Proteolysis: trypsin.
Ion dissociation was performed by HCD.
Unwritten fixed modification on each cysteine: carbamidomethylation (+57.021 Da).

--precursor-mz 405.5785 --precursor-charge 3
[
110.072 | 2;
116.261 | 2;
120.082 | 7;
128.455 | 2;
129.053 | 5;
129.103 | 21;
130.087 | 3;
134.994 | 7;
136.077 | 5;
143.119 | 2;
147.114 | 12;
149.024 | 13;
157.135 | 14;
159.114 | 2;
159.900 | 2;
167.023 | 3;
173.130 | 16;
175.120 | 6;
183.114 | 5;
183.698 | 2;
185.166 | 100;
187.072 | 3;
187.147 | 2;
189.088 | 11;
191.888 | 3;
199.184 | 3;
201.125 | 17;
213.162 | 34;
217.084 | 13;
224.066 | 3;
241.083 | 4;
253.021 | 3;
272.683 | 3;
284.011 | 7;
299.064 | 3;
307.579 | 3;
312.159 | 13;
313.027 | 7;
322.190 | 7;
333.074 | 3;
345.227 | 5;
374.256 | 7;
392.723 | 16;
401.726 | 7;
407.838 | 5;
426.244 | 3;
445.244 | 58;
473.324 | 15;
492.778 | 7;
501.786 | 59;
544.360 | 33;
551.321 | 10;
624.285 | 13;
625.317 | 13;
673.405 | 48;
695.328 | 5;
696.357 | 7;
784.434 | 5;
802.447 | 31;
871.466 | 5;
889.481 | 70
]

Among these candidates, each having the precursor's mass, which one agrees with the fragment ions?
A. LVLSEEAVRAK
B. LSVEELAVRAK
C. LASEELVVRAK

The answer is A.

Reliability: 99%
Identified fragments: y1-H2O = 129.103; y1-NH3 = 130.087; y1 = 147.114; a2 = 185.166; SE-CO internal = 189.088; y2-NH3 = 201.125; b2 = 213.162; SE internal = 217.084; y5²⁺ = 272.683; y3 = 374.256; y7-H2O²⁺ = 392.723; y7²⁺ = 401.726; y8²⁺ = 445.244; y4 = 473.324; y9-H2O²⁺ = 492.778; y9²⁺ = 501.786; y5 = 544.360; y10²⁺ = 551.321; y6 = 673.405; y7-H2O = 784.434; y7 = 802.447; y8-H2O = 871.466; y8 = 889.481